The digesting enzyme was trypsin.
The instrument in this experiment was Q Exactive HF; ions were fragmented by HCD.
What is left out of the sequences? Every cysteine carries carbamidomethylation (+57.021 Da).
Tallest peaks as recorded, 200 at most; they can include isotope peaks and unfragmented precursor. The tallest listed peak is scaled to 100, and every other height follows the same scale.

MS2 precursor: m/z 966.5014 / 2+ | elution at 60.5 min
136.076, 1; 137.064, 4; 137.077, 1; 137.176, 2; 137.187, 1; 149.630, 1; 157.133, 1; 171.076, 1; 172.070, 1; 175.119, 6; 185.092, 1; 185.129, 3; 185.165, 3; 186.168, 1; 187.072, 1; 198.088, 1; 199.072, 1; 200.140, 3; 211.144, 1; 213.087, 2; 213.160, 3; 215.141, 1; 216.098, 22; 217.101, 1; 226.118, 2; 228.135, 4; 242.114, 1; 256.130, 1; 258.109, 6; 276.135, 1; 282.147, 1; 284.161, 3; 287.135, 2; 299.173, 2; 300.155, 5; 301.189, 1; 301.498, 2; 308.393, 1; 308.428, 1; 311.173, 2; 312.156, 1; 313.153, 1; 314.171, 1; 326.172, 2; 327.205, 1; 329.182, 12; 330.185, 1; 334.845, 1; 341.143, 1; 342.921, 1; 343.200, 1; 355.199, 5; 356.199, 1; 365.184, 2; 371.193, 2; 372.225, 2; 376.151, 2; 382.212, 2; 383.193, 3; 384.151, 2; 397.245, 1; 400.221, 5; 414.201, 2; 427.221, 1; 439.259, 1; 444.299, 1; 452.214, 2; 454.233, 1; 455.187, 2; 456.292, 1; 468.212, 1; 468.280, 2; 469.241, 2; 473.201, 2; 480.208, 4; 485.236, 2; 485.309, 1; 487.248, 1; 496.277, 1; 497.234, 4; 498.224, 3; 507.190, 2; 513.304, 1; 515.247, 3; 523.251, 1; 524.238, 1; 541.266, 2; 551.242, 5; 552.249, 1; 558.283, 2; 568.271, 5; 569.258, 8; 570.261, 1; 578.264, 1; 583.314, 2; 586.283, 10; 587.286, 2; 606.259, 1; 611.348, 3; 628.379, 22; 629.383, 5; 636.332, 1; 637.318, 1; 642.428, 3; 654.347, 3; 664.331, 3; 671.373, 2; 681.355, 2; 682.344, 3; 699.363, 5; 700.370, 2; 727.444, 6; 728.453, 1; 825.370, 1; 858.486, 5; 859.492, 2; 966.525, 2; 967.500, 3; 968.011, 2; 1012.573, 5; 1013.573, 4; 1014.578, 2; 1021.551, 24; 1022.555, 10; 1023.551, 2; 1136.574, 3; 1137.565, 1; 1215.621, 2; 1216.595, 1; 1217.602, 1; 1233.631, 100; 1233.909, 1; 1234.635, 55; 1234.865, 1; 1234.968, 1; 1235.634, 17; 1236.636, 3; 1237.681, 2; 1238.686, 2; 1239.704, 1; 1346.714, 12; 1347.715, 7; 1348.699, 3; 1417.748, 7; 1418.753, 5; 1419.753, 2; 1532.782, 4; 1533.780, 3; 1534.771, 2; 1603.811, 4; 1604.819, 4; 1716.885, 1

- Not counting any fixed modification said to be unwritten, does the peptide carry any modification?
  No reportable modification.

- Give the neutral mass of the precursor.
  Applying (m/z − 1.00728) × 2 yields 1930.988 Da.

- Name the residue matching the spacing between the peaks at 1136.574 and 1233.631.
  The step is 97.057; proline (P) has residue mass 97.053 and matches it.

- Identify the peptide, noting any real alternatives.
  TNIADALPDYMVPSAVVR (near certain)

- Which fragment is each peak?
  y1 (175.119), y6 (628.379), y7 (727.444), y8 (858.486), y9 (1021.551), y10 (1136.574), y11 (1233.631), y12 (1346.714), y13 (1417.748), y14 (1532.782), y15 (1603.811), y16 (1716.885), b2 (216.098), b3 (329.182), b4 (400.221), b5 (515.247), b6 (586.283), b7 (699.363), y6-NH3 (611.348), y11-H2O (1215.621), y11-NH3 (1216.595), b2-H2O (198.088), b2-NH3 (199.072), b3-H2O (311.173), b3-NH3 (312.156), b4-H2O (382.212), b4-NH3 (383.193), b5-H2O (497.234), b5-NH3 (498.224), b6-H2O (568.271), b6-NH3 (569.258), b7-H2O (681.355), b7-NH3 (682.344), a3 (301.189), a4 (372.225), a5 (487.248), a7 (671.373), internal-IA-CO (157.133), internal-PS (185.092), internal-IA (185.129), internal-AD (187.072), internal-NI-CO (200.140), internal-LP (211.144), internal-PD (213.087), internal-NI (228.135), internal-PSA (256.130), internal-ADA (258.109), internal-VPS (284.161), internal-NIA (299.173), internal-IAD (300.155), internal-LPD (326.172), internal-VPSA (355.199), internal-IADA (371.193), internal-PDY (376.151), internal-NIAD (414.201), internal-PDYM (507.190), internal-PDYMV (606.259), Imm-Y (136.076), b2 iso1 (217.101), b3 iso1 (330.185), internal-VPSA iso1 (356.199), b6-NH3 iso1 (570.261), b6 iso1 (587.286), y6 iso1 (629.383), b7 iso1 (700.370), y7 iso1 (728.453), y8 iso1 (859.492), y9 iso1 (1022.555), y9 iso2 (1023.551), y11-NH3 iso1 (1217.602), y11 iso1 (1234.635), y11 iso2 (1235.634), y11 iso3 (1236.636), y12 iso1 (1347.715), y13 iso1 (1418.753), y13 iso2 (1419.753), y14 iso1 (1533.780), y14 iso2 (1534.771), y15 iso1 (1604.819)

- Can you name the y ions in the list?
  y1, y6, y7, y8, y9, y10, y11, y12, y13, y14, y15 and y16.